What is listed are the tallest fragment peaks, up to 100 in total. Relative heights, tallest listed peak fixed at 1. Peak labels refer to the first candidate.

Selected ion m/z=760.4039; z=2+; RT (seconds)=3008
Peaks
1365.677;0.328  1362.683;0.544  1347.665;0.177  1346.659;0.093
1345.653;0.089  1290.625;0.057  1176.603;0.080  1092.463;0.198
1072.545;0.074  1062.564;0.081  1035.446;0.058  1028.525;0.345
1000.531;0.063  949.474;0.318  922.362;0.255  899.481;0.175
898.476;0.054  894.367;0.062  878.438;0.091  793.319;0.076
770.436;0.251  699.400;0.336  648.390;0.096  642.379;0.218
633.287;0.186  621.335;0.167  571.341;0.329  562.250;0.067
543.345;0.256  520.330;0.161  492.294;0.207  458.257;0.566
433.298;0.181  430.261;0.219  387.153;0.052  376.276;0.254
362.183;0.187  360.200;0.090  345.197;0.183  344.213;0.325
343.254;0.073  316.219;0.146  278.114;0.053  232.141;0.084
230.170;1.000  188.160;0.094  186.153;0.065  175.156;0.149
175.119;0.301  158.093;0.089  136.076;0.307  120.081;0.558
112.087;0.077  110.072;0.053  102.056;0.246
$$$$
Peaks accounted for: 175.119 (y1 +R), 232.141 (y2 +G), 492.294 (y4 +LF), 621.335 (y5 +E), 878.438 (y8 +GAE), 949.474 (y9 +A), 1062.564 (y10 +L), 1176.603 (y11 +N), 344.213 (b1 +[TMT6plex]-N), 458.257 (b2 +N), 571.341 (b3 +L), 642.379 (b4 +A), 699.400 (b5 +G), 770.436 (b6 +A), 899.481 (b7 +E), 1028.525 (b8 +E), 158.093 (y1-NH3), 362.183 (y3-NH3), 316.219 (a1), 430.261 (a2), 543.345 (a3), 1000.531 (a8), 387.153 (GAEE internal), 102.056 (imm E), 112.087 (imm R-NH3), 120.081 (imm F), 230.170 (whole tag)
Candidates, best first:
1. [TMT6plex]-NNLAGAEELFGR: very high, 99%
Modified residues: a TMT 6/10/11-plex tag on the N-terminus
Chemical formula: C63[13C]4H107N18[15N]O21
Monoisotopic mass: 1518.7993 Da
Precursor error: -4.0 ppm
Matched intensity: 62%
Bond coverage: 10 of 11
Precursor neutral mass: 1518.793 Da
Order taken from the database: L9-F10

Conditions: Organism: Danio rerio. Sample details: material: testis; time: 21 days exposure. Enzymatic digestion was performed using trypsin. Acquisition instrument: Q Exactive.